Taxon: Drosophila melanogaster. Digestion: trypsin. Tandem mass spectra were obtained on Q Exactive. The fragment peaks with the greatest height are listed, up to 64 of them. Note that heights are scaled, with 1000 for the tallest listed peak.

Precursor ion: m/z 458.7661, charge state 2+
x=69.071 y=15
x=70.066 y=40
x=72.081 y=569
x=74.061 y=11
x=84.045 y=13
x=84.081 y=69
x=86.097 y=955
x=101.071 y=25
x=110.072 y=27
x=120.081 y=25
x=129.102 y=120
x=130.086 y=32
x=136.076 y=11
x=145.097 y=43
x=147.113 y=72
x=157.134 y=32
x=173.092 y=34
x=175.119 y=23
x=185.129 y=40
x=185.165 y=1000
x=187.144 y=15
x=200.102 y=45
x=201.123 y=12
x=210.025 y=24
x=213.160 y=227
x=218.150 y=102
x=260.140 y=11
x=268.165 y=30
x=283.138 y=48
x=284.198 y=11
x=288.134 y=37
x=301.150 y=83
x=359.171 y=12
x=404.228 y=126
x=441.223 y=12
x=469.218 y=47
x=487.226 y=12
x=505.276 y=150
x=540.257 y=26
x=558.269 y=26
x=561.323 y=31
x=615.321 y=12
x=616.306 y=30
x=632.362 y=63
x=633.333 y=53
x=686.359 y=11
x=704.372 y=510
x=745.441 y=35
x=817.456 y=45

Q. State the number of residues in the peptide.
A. Number of residues: 8.

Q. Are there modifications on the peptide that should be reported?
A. The answer is no.

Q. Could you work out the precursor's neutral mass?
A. 915.518 Da, from (m/z − 1.00728) × 2.

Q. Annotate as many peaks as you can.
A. [(72.081, "imm V"), (74.061, "imm T"), (84.045, "imm Q-NH3"), (84.081, "imm K-NH3"), (86.097, "imm L/I"), (101.071, "imm Q"), (129.102, "y1-H2O"), (130.086, "y1-NH3"), (147.113, "y1"), (157.134, "internal IA-CO"), (185.129, "internal IA"), (185.165, "a2"), (200.102, "internal AQ"), (201.123, "y2-NH3"), (213.160, "b2"), (218.150, "y2"), (260.140, "internal TW-CO"), (283.138, "internal AQT-H2O"), (284.198, "b3"), (288.134, "internal TW"), (301.150, "internal AQT"), (359.171, "internal TWA"), (404.228, "y3"), (487.226, "internal AQTW"), (505.276, "y4"), (615.321, "y5-H2O"), (616.306, "y5-NH3"), (633.333, "y5"), (686.359, "y6-H2O"), (704.372, "y6"), (817.456, "y7")]

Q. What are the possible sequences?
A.
1. VIAQTWAK, very strong, 99%

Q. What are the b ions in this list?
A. b2 and b3.

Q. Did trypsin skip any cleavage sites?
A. None.

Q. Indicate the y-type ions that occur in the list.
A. y1, y2, y3, y4, y5, y6 and y7.

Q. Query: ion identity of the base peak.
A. Ion a2 is the peak at m/z 185.165: the first 2 residues (VI), charge 1+, minus CO.